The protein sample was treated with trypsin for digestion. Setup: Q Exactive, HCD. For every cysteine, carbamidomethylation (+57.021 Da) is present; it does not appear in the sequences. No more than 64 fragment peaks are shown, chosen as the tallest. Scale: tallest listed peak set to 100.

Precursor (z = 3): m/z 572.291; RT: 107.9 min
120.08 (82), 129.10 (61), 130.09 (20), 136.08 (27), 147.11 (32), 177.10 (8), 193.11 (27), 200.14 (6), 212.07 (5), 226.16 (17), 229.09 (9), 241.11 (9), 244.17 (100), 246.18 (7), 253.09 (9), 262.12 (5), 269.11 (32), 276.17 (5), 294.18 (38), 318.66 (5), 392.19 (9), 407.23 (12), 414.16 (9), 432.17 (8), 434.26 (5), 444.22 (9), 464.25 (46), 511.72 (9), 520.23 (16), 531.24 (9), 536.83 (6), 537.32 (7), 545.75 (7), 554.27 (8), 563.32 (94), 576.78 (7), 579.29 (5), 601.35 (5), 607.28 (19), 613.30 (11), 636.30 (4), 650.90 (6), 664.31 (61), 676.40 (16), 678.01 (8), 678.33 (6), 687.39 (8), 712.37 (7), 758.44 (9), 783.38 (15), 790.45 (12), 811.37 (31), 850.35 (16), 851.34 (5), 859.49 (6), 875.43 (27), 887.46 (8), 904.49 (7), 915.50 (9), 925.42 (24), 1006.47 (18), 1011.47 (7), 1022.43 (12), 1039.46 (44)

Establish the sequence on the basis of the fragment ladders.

The precursor has m/z 572.291 and charge 3+, which gives a neutral mass of 1713.851 Da.

y-ion ladder, read starting at the C-terminus, from H2O plus a proton (19.018):
y1 147.11: +128.09 = K
y2 244.17: +97.06 = P
y3 407.23: +163.06 = Y
y4 464.25: +57.02 = G
y5 563.32: +99.07 = V
y6 676.40: +113.08 = L/I
y7 790.45: +114.05 = N
y8 904.49: +114.04 = N
MH+ - last y ion: 810.37 = residues not identified by this step

b ladder as read from the N-terminus, with a proton (1.007) as the base:
b(n) 444.22: +443.21 = residues not identified by this step
b(n) 607.28: +163.06 = Y
b(n) 664.31: +57.03 = G
b(n) 811.37: +147.06 = F
b(n) 925.42: +114.05 = N
b(n) 1039.46: +114.04 = N

These singly charged ions give only part of the sequence: [443.21 Da]YGFNNLVGYPK. L = Leu or Ile.

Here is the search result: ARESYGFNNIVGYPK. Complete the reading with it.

443.21 = ARES (calculated 443.213)
Whole peptide: calculated 1713.847 Da, measured 1713.851.

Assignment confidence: 0.99
What each peak is: 147.11 -> y1, 244.17 -> y2, 407.23 -> y3, 464.25 -> y4, 563.32 -> y5, 676.40 -> y6, 790.45 -> y7, 904.49 -> y8, 444.22 -> b4, 607.28 -> b5, 664.31 -> b6, 811.37 -> b7, 925.42 -> b8, 1039.46 -> b9, 520.23 -> b9++, 576.78 -> b10++, 129.10 -> y1-H2O, 130.09 -> y1-NH3, 226.16 -> y2-H2O, 887.46 -> y8-NH3, 1022.43 -> b9-NH3, 511.72 -> b9-NH3++, 579.29 -> a5, 783.38 -> a7, 1011.47 -> a9, 229.09 -> NN internal, 262.12 -> FN internal, 120.08 -> immonium F, 136.08 -> immonium Y